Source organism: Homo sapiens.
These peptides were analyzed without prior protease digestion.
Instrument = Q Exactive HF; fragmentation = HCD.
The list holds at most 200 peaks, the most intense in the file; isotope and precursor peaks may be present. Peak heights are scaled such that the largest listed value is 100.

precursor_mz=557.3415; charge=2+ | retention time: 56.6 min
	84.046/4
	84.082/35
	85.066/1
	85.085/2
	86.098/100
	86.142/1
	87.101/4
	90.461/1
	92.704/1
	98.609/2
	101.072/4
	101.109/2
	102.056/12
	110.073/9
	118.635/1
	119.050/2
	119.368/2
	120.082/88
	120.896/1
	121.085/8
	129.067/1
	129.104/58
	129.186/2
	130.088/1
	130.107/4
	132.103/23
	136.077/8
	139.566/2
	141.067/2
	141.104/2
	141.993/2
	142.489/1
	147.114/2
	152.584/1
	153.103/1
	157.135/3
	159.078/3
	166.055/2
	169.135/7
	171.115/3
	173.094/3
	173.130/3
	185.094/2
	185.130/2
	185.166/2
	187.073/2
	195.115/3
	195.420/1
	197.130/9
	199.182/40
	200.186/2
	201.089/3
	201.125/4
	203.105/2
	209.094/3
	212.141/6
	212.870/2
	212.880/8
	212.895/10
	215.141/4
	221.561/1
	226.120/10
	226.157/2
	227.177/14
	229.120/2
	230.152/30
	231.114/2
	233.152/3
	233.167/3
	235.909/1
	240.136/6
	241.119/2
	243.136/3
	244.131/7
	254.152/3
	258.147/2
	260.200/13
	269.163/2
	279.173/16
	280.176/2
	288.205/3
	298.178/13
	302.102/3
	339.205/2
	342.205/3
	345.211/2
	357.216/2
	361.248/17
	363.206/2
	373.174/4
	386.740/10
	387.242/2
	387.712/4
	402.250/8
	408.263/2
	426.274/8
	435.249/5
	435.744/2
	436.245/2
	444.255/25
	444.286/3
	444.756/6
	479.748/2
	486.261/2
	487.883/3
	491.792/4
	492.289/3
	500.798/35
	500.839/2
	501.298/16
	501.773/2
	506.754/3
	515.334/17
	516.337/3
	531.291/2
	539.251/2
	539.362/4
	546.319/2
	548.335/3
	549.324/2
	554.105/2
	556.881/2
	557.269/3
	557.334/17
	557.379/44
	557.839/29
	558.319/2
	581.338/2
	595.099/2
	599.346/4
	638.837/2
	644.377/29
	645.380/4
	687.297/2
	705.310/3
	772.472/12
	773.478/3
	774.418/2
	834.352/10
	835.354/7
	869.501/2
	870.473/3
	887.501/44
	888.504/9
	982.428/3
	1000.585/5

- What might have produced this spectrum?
  - ILDKEINRL - 99%

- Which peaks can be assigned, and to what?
  m/z 132.103: y1
m/z 288.205: y2
m/z 402.250: y3
m/z 515.334: y4
m/z 644.377: y5
m/z 772.472: y6
m/z 386.740: y6^2+
m/z 887.501: y7
m/z 444.255: y7^2+
m/z 1000.585: y8
m/z 500.798: y8^2+
m/z 227.177: b2
m/z 342.205: b3
m/z 599.346: b5
m/z 491.792: b8^2+
m/z 870.473: y7-17
m/z 435.249: y7-18^2+
m/z 435.744: y7-17^2+
m/z 581.338: b5-18
m/z 199.182: a2
m/z 548.335: p-18^2+
m/z 557.334: p^2+
m/z 201.125: LD-28 internal
m/z 215.141: EI-28 internal
m/z 229.120: LD internal
m/z 230.152: KE-28 internal
m/z 240.136: KE-18 internal
m/z 243.136: EI internal
m/z 244.131: DK internal
m/z 258.147: KE internal
m/z 357.216: LDK internal
m/z 373.174: DKE internal
m/z 486.261: LDKE internal
m/z 84.046: E-18 immonium
m/z 84.082: K-17 immonium
m/z 86.098: L/I immonium
m/z 101.109: K immonium
m/z 102.056: E immonium
m/z 85.085: K-17 immonium isotope
m/z 87.101: L/I immonium isotope
m/z 200.186: a2 isotope
m/z 387.242: y6^2+ isotope
m/z 436.245: y7-17^2+ isotope
m/z 444.756: y7^2+ isotope
m/z 492.289: b8^2+ isotope
m/z 501.298: y8^2+ isotope
m/z 516.337: y4 isotope
m/z 645.380: y5 isotope
m/z 773.478: y6 isotope
m/z 888.504: y7 isotope

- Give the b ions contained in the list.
  b2, b3, b5 and b8.